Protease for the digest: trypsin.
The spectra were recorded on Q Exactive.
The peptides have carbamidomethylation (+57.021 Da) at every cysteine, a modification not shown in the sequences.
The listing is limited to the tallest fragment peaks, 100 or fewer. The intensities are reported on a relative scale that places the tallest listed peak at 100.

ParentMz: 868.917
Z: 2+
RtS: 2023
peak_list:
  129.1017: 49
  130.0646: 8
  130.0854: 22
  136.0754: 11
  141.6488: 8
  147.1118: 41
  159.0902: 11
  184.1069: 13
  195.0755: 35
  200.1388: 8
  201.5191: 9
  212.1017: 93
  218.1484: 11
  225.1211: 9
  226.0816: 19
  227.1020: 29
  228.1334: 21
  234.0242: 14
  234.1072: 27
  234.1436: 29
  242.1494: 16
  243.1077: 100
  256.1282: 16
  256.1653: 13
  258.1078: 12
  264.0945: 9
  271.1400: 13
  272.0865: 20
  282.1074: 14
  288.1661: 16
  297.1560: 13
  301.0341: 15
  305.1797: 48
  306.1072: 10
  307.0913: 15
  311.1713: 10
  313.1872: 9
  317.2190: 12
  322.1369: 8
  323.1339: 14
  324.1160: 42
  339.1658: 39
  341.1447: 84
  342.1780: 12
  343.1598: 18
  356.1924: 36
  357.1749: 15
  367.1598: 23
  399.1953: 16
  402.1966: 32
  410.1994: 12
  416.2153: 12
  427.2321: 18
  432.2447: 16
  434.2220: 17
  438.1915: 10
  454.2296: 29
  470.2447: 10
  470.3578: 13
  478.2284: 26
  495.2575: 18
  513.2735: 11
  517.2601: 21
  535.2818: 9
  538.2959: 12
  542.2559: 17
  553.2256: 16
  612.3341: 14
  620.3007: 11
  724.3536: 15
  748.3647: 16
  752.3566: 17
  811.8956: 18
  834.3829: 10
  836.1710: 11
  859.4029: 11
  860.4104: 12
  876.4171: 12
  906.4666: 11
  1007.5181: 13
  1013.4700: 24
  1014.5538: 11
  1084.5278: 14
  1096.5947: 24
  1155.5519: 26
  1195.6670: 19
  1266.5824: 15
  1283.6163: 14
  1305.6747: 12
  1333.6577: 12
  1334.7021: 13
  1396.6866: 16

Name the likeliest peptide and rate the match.
NPEIQAAHQQWEASK
Reliability: 99%

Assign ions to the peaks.
129.1017 [y1-H2O+]; 130.0854 [y1-NH3+]; 147.1118 [y1+]; 159.0902 [Imm-W]; 184.1069 [a2+]; 195.0755 [b2-NH3+]; 212.1017 [b2+]; 234.1436 [y2+]; 271.1400 [internal QAA]; 305.1797 [y3+]; 313.1872 [internal IQA]; 323.1339 [b3-H2O+]; 324.1160 [b3-NH3+]; 341.1447 [b3+]; 416.2153 [y4-H2O+]; 434.2220 [y4+]; 454.2296 [b4+]; 620.3007 [y5+]; 724.3536 [b7+]; 748.3647 [y6+]; 752.3566 [b13++]; 811.8956 [y14++]; 859.4029 [y7-NH3+]; 860.4104 [precursor-NH3++]; 876.4171 [y7+]; 1013.4700 [y8+]; 1084.5278 [y9+]; 1155.5519 [y10+]; 1266.5824 [y11-NH3+]; 1283.6163 [y11+]; 1396.6866 [y12+]

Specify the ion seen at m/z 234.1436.
The peak at m/z 234.1436 belongs to y2+, i.e. the last 2 residues (SK), charge 1+.

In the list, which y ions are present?
y1, y2, y3, y4, y5, y6, y7, y8, y9, y10, y11, y12 and y14.

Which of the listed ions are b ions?
b2, b3, b4, b7 and b13.